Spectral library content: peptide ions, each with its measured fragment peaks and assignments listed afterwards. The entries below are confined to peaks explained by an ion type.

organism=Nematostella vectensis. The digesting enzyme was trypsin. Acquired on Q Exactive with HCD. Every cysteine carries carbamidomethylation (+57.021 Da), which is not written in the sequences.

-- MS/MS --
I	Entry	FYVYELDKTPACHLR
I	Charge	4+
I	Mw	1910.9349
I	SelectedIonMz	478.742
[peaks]
136.076 (100) imm(Y)
175.119 (7) y1
235.144 (34) internal-YV-28
244.129 (8) internal-DK
263.139 (9) internal-YV
265.119 (10) internal-YE-28
283.144 (29) a2
288.203 (5) y2
293.113 (12) internal-YE
311.139 (6) b2
585.291 (4) y4
661.338 (4) y11-18^2
670.341 (11) y11^2
751.873 (15) y12^2
753.381 (41) y6
854.429 (11) y7
ID confidence: 0.99